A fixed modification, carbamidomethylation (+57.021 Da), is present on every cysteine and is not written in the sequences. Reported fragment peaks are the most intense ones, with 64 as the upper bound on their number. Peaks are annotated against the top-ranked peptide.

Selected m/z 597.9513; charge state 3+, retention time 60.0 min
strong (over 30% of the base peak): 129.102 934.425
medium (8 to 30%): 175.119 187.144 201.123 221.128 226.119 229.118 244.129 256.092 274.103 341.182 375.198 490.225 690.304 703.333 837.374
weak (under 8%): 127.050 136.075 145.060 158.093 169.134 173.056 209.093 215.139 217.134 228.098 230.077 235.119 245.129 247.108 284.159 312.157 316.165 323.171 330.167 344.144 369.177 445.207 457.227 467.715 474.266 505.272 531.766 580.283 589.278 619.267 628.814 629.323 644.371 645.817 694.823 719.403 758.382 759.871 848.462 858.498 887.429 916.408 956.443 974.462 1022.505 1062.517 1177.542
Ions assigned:
175.119,y_1
375.198,y_3
490.225,y_4
619.267,y_5
690.304,y_6
837.374,y_7
934.425,y_8
467.715,y_8(2+)
1062.517,y_9
531.766,y_9(2+)
1177.542,y_10
589.278,y_10(2+)
645.817,y_11(2+)
703.333,y_12(2+)
759.871,y_13(2+)
173.056,b_2
274.103,b_3
158.093,y_1-NH3
916.408,y_8-H2O
694.823,y_12-NH3(2+)
256.092,b_3-H2O
369.177,b_4-H2O
145.060,a_2
187.144,int(TI-CO)
201.123,int(ID-CO)
215.139,int(TI)
217.134,int(PF-CO)
229.118,int(ID)
244.129,int(DK)
245.129,int(PF)
312.157,int(DTI-H2O)
316.165,int(PFA)
330.167,int(DTI)
341.182,int(DKP)
344.144,int(DLD)
445.207,int(PFAE)
457.227,int(IDLD)
ID: GDTIDLDKPFAEDAER (confidence 0.99)
Modifications: none; Calculated mass: 1790.8323 Da; Intensity explained: 68%; Cleavages seen: 13 of 15; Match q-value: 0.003; Protein: ATP synthase subunit beta (atpD, P95789); Location: 97-112; Organism: Streptococcus mutans; Neutral mass: 1790.832 Da; Cleavage: one end was not made by the enzyme; Order not shown by the fragments: G1-D2, A14-E15

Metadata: Species of origin: Streptococcus mutans serotype C. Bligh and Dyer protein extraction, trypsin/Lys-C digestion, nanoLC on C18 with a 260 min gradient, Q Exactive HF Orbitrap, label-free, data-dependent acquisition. The sample: material: cytoplasmic membrane; medium: Terleckyj defined medium; genotype: sfp deletion. Peptides were produced with trypsin as the protease. Instrument of acquisition: Q Exactive HF.